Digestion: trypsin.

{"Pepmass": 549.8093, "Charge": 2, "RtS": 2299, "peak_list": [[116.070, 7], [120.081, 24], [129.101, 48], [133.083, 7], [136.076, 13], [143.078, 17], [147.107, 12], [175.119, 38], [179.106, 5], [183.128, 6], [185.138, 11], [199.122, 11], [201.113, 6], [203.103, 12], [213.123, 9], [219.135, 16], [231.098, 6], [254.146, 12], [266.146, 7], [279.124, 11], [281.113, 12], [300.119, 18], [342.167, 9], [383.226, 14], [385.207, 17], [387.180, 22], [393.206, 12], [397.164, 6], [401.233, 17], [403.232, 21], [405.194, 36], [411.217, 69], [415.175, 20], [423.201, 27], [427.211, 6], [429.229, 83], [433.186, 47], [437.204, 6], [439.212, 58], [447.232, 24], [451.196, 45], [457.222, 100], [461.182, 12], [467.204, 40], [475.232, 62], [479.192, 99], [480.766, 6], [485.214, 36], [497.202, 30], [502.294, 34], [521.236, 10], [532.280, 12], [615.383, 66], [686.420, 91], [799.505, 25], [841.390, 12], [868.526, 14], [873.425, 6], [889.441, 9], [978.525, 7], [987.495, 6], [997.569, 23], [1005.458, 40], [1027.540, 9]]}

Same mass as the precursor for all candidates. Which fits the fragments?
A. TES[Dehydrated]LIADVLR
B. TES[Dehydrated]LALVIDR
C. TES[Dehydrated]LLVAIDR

Which one? B, TES[Dehydrated]LALVIDR.

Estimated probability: 0.90
Peak assignments: y1 175.119 | a2 203.103 | b2 231.098 | b3 300.119 | y3 403.232 | y4 502.294 | y5 615.383 | y6 686.420 | y7 799.505 | y8 868.526 | y9 997.569